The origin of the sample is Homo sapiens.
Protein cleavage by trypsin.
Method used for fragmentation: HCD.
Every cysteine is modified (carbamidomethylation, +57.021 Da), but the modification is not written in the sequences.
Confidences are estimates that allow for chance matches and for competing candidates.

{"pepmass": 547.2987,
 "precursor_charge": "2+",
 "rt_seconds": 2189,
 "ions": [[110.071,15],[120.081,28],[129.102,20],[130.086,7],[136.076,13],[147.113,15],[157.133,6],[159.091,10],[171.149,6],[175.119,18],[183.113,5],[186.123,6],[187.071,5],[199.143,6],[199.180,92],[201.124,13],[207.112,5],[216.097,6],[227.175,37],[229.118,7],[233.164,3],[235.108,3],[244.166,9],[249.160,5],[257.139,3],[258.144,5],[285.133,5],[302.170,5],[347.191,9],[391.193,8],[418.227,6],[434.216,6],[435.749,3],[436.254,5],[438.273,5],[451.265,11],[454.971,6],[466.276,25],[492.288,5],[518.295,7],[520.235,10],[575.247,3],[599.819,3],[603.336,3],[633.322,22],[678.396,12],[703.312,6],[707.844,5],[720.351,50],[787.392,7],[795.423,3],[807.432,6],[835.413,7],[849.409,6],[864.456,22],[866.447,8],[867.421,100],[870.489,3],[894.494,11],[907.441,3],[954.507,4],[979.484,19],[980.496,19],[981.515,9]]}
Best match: LLFSNTAAQ[Deamidated]K, 90% or LLFSN[Deamidated]TAAQK, 5%
The doubt is over which residue is modified.
Molecular formula: C49H80N12O16 | Calculated mass: 1092.5815 Da | Bonds covered: 7 of 9
Fragment matches for the first candidate: imm F at 120.08, y1-H2O at 129.10, y1-NH3 at 130.09, y1 at 147.11, a2 at 199.18, int(FS-CO) at 207.11, int(NT) at 216.10, b2 at 227.18, int(FS) at 235.11, y2-H2O at 258.14, y3 at 347.19, y4 at 418.23, y8++ at 434.22, y6 at 633.32, y7 at 720.35, y8-H2O at 849.41, y8 at 867.42, y9 at 980.50